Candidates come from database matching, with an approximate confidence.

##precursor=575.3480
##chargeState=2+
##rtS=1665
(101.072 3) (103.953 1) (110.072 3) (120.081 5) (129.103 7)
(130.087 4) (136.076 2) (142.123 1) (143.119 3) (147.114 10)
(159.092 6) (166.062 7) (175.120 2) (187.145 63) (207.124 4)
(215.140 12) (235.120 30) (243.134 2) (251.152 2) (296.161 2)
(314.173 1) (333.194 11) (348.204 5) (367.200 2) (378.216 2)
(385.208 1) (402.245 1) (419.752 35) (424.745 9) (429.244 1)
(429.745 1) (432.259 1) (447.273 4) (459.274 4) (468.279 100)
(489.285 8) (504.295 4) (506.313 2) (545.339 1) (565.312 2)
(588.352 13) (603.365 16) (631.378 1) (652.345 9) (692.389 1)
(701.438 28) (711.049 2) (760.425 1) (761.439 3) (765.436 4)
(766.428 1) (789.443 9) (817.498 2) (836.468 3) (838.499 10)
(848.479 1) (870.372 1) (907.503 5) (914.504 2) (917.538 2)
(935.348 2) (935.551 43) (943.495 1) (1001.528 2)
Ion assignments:
110.072 → immonium H
129.103 → y1-H2O
130.087 → y1-NH3
147.114 → y1
159.092 → immonium W
187.145 → a2
207.124 → internal PH-CO
215.140 → b2
235.120 → internal PH
251.152 → internal HL
333.194 → y2
348.204 → internal IPH
419.752 → y7^2+
432.259 → y3
447.273 → internal PHLV
468.279 → y8^2+
489.285 → y4
504.295 → internal PHLVG
588.352 → y5
603.365 → internal PHLVGV
701.438 → y6
817.498 → b8
838.499 → y7
935.551 → y8
Peptide candidates:
1) TIPHLVGVWK [99%]
Calculated monoisotopic mass: 1148.6706 Da; Error: +9.4 ppm; Share of listed intensity explained: 80%; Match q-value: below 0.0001; From protein: TIGR03067 domain-containing protein (C3Y92_08915, A0A4P6I0R5); Protein positions: 34-43

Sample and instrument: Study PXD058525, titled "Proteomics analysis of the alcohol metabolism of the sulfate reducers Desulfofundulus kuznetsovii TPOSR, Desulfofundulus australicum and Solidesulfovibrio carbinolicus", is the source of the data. Label-free proteomics of sulfate-reducing bacteria grown on different alcohols as electron donors, with lactate as a non-alcohol control, to identify the alcohol dehydrogenases and aldehyde oxidoreductases used. Desulfofundulus kuznetsovii TPOSR was grown on methanol, ethanol, propanediols, butanol, pentanol and heptanol, with and without cobalt and vitamin B12. Desulfofundulus australicum and Solidesulfovibrio carbinolicus were grown on methanol, ethanol and lactate, in biological triplicates. Recorded for this sample: material: cells; genotype: wild type; treatment: electron donor: methanol; dose: 20 mM; medium: sulfate basal medium with cobalt and vitamin B12; time: mid-exponential phase. Proteolysis: trypsin. Instrument = Orbitrap Exploris 480; fragmentation = HCD.